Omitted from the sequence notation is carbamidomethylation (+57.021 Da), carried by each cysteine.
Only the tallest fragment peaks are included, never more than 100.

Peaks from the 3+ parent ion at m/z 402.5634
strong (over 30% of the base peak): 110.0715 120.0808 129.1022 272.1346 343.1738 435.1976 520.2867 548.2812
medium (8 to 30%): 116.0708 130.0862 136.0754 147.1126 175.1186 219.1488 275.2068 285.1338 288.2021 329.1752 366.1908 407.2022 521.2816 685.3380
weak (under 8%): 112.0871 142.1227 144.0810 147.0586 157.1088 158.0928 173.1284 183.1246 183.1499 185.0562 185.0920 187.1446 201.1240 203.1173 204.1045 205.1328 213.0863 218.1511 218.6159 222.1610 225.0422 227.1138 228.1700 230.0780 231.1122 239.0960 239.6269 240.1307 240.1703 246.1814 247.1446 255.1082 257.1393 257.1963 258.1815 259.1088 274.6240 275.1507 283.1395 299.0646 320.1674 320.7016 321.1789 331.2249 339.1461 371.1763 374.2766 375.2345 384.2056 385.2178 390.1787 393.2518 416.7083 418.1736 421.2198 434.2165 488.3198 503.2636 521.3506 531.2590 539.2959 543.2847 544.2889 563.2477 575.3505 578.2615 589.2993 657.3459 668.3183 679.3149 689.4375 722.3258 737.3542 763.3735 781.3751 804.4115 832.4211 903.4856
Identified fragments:
- 147.1126: y1 +K
- 275.2068: y2 +K
- 374.2766: y3 +V
- 272.1346: b2 +RD
- 435.1976: b3 +Y
- 548.2812: b4 +L
- 685.3380: b5 +H
- 343.1738: b5(2+)
- 416.7083: b6(2+) +F
- 129.1022: y1-H2O
- 130.0862: y1-NH3
- 257.1963: y2-H2O
- 258.1815: y2-NH3
- 255.1082: b2-NH3
- 418.1736: b3-NH3
- 531.2590: b4-NH3
- 668.3183: b5-NH3
- 521.2816: b8-H2O(2+)
- 407.2022: a3
- 520.2867: a4
- 657.3459: a5
- 219.1488: int. FV-CO
- 228.1700: int. VK
- 247.1446: int. FV
- 257.1393: int. HF-CO
- 285.1338: int. HF
- 110.0715: Imm-H
- 112.0871: Imm-R-NH3
- 120.0808: Imm-F
- 136.0754: Imm-Y
Possible sequences:
1) RDYLHFVKK (confidence 0.99)
Modified residues: none
Calculated mass: 1204.6717 Da
Precursor mass error: -2.7 ppm
Share of listed intensity explained: 74%
Bonds covered: 7 of 8
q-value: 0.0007
Residues the ladder does not order: R1-D2

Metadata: The specimen is from Arabidopsis thaliana. Sample conditions: material: seedlings, 3 days old; strain: Col-0; genotype: pACTIN2::FLAG-eL18y transgenic; extract: anti-FLAG immunoprecipitate; method: in-gel digest, nanoLC-MS/MS Q Exactive. Protease used: trypsin. The peptide ions were fragmented by HCD.